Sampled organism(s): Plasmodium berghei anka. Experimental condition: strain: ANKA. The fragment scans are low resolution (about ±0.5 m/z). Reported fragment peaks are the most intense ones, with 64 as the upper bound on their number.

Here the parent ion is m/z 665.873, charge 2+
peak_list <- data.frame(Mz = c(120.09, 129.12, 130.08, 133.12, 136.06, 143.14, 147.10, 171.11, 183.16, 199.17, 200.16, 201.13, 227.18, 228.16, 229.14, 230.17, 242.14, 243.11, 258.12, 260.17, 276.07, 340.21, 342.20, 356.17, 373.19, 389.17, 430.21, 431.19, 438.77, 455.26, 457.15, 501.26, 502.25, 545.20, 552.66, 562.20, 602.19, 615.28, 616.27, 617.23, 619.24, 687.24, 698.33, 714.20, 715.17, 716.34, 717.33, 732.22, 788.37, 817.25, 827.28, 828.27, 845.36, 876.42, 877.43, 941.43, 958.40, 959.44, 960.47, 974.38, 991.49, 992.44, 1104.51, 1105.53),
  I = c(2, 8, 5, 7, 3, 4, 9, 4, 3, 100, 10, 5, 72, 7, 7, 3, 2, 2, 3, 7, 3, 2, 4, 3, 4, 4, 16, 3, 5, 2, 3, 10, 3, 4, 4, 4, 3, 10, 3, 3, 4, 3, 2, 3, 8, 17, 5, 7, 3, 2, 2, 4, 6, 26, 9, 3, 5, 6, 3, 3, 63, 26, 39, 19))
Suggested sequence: ILIDC(cam)TNAGLIK
Confidence: 0.99
Modifications: carbamidomethylation on C5
Elemental formula: C58H103N15O18S
Calculated monoisotopic mass: 1329.7326 Da
Bond coverage: 8 of 11
Neutral mass: 1329.731 Da
Fragment ions: 129.12 y1-H2O | 147.10 y1 | 199.17 a2 | 227.18 b2 | 242.14 y2-H2O | 243.11 y2-NH3 | 260.17 y2 | 340.21 b3 | 356.17 y3-NH3 | 373.19 y3 | 430.21 y4 | 431.19 y4 iso1 | 438.77 y8++ | 455.26 b4 | 501.26 y5 | 502.25 y5 iso1 | 615.28 b5 or y6 | 716.34 b6 or y7 | 876.42 y8 | 877.43 y8 iso1 | 941.43 b9-NH3 | 958.40 b9 | 974.38 y9-NH3 | 991.49 y9 | 992.44 y9 iso1 | 1104.51 y10 | 1105.53 y10 iso1